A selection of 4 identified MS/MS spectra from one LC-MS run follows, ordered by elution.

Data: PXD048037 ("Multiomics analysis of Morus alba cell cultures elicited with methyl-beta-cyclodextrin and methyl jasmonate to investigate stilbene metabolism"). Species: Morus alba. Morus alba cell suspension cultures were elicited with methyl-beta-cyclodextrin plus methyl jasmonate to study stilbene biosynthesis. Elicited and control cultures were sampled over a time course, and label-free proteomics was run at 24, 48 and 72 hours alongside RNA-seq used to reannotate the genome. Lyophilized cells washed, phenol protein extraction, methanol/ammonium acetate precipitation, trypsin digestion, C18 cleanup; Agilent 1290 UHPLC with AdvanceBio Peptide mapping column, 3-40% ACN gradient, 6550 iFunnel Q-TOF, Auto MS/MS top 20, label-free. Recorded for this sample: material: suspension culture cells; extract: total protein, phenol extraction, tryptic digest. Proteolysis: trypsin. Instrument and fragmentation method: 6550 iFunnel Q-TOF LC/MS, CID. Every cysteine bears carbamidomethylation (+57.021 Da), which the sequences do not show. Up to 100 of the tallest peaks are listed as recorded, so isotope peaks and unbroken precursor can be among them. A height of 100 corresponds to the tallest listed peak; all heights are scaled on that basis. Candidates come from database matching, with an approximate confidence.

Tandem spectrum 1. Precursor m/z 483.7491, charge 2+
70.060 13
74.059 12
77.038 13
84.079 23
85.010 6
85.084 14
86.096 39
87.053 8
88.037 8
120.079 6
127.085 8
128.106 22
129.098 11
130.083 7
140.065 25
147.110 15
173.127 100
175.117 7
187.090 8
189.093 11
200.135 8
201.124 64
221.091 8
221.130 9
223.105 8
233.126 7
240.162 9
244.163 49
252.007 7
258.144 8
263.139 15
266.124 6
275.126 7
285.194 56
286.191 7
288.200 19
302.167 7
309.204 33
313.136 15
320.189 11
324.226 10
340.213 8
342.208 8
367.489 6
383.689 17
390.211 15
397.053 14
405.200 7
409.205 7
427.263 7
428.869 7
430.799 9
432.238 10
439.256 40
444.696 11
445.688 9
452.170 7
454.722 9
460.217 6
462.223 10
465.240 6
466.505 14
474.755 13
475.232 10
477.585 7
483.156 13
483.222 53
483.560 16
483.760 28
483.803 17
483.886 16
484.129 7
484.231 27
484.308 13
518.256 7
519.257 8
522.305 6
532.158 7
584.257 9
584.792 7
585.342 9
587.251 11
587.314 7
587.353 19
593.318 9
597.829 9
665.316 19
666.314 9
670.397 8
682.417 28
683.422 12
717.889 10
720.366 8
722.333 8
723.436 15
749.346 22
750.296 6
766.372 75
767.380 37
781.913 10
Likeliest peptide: TVTFDDLR, highly likely
Peaks accounted for: 74.059 is a1 | 86.096 is Imm-L/I | 88.037 is Imm-D | 120.079 is Imm-F | 173.127 is a2 | 175.117 is y1 | 201.124 is b2 | 288.200 is y2 | 302.167 is b3 | 383.689 is y6^2 | 475.232 is prec-17^2 | 518.256 is y4 | 665.316 is y5 | 666.314 is y5+i | 749.346 is y6-17 | 766.372 is y6 | 767.380 is y6+i

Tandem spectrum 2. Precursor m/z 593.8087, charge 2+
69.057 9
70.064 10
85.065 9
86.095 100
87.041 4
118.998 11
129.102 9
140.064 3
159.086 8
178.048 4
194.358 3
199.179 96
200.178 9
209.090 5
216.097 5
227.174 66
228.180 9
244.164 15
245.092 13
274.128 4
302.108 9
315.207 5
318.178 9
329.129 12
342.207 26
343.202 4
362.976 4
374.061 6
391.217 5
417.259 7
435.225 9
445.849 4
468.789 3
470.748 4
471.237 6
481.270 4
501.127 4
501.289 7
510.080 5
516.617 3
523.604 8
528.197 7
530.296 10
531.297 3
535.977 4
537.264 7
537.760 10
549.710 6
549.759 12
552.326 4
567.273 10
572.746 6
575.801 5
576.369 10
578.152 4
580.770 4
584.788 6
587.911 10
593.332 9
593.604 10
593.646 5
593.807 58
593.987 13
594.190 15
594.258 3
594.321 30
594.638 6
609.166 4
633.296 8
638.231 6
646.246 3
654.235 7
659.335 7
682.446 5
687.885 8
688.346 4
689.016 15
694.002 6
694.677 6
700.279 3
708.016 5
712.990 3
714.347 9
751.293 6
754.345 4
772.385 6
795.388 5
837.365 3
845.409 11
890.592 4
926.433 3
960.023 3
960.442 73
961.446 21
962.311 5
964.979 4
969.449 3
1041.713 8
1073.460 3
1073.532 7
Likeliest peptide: IIDWENTAPK, almost certain
Peaks accounted for: 70.064 is Imm-P | 86.095 is Imm-L/I | 129.102 is y1-18 | 199.179 is a2 | 216.097 is internal NT | 227.174 is b2 | 228.180 is b2+i | 244.164 is y2 | 315.207 is y3 | 342.207 is b3 | 530.296 is y5 | 531.297 is y5+i | 537.264 is y9^2 | 593.807 is prec^2 | 659.335 is y6 | 754.345 is b6-17 | 845.409 is y7 | 926.433 is b8-17 | 960.442 is y8 | 961.446 is y8+i | 1073.532 is y9

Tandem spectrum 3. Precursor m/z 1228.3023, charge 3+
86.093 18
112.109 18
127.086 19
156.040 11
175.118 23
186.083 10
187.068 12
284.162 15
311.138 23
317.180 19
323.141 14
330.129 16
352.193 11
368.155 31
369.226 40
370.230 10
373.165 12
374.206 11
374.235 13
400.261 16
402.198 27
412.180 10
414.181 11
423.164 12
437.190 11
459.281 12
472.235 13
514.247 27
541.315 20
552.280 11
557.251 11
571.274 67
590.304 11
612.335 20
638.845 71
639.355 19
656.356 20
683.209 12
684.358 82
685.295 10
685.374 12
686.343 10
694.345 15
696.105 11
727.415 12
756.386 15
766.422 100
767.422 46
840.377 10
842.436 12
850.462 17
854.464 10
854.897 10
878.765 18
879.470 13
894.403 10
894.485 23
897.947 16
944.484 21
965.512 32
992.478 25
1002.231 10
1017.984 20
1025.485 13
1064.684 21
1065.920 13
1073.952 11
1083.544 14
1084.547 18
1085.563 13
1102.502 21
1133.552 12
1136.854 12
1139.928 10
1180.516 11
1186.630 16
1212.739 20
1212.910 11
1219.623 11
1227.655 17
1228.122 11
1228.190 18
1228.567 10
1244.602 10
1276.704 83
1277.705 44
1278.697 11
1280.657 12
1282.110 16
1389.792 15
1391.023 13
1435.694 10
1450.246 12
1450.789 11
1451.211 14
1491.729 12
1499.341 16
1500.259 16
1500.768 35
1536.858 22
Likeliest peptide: AIEAEGIPYTYVSSNLFAGYFLPTLAQPGATAPPR, highly likely
Peaks accounted for: 175.118 is y1 | 330.129 is internal EAE | 352.193 is y3-17 | 369.226 is y3 | 370.230 is y3+i | 374.206 is internal IPY | 402.198 is internal SSNL | 514.247 is b5 | 541.315 is y5 | 571.274 is b6 | 612.335 is y6 | 638.845 is y13^2 | 684.358 is b7 | 766.422 is y8 | 767.422 is y8+i | 850.462 is y16^2 | 894.485 is y9 | 944.484 is b9 | 965.512 is y10 | 1276.704 is y13 | 1277.705 is y13+i | 1389.792 is y14 | 1491.729 is y28-17^2 | 1500.259 is y28^2 | 1500.768 is y28^2+i | 1536.858 is y15

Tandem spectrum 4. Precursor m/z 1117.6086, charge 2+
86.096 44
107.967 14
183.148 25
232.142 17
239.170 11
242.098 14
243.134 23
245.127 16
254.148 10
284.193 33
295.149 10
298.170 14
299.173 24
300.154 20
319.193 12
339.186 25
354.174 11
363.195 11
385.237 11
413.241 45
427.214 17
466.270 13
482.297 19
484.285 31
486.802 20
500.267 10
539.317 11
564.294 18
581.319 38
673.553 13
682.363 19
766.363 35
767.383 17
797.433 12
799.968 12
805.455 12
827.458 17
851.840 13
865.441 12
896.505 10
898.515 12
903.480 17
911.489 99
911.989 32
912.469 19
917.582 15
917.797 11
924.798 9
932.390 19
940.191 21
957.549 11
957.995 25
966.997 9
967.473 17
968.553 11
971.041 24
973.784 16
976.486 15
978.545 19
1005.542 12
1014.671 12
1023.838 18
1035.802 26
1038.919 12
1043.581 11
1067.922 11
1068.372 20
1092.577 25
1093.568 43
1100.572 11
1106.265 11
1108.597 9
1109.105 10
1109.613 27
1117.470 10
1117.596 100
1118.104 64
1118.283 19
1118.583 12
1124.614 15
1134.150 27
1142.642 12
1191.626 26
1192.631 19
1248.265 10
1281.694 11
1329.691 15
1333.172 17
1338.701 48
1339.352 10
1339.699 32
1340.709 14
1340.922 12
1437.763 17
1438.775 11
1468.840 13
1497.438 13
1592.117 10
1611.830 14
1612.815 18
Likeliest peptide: GLIEPISSVFVNLVNADFTAK, almost certain
Peaks accounted for: 86.096 is Imm-L/I | 284.193 is b3 | 319.193 is y3 | 413.241 is b4 | 427.214 is internal EPIS | 466.270 is y4 | 766.363 is y7 | 797.433 is b8 | 865.441 is y8 | 896.505 is b9 | 911.489 is y17^2 | 911.989 is y17^2+i | 966.997 is y18-18^2 | 1043.581 is b10 | 1092.577 is y10 | 1108.597 is prec-18^2 | 1109.105 is prec-18^2+i | 1117.596 is prec^2 | 1118.104 is prec^2+i | 1124.614 is b11-18 | 1142.642 is b11 | 1191.626 is y11 | 1192.631 is y11+i | 1338.701 is y12 | 1339.699 is y12+i | 1340.709 is y12+2i | 1437.763 is y13 | 1438.775 is y13+i | 1468.840 is b14 | 1611.830 is y15